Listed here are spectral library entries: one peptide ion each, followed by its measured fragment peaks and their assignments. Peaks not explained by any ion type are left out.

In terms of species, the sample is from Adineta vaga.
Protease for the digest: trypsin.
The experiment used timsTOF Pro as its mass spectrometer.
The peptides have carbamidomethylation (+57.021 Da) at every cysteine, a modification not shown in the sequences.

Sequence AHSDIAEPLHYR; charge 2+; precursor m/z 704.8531
[209.1051, 275] "b2"
[225.0971, 140] "internal HS"
[296.1349, 144] "b3"
[338.1829, 95] "y2"
[411.1600, 634] "b4"
[475.2479, 241] "y3"
[496.2527, 315] "a5"
[524.2480, 343] "b5"
[595.2857, 151] "b6"
[600.8069, 154] "y10^2"
[660.8303, 113] "y11-17^2"
[669.3397, 457] "y11^2"
[685.3805, 999] "y5"
[695.8516, 502] "p-18^2"
[696.3456, 587] "p-17^2"
[724.3203, 403] "b7"
[814.4200, 331] "y6"
[885.4579, 848] "y7"
[998.5389, 304] "y8"
[1113.5634, 120] "y9"
[1200.6035, 859] "y10"
Reliability: very high

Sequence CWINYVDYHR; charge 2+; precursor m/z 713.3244
[312.1788, 48] "y2"
[319.1216, 814] "a2"
[329.1087, 53] "b2-18"
[347.1173, 417] "b2"
[432.2126, 42] "a3"
[460.2034, 160] "b3"
[475.2419, 328] "y3"
[557.2166, 51] "b4-17"
[574.2468, 128] "b4"
[590.2663, 404] "y4"
[633.3123, 42] "y9^2"
[689.3364, 470] "y5"
[704.3255, 99] "p-18^2"
[704.8143, 171] "p-17^2"
[709.3132, 53] "a5"
[737.3101, 89] "b5"
[852.3994, 440] "y6"
[949.4127, 122] "y7-17"
[966.4403, 999] "y7"
[1062.5031, 66] "y8-17"
[1079.5260, 656] "y8"
Reliability: very high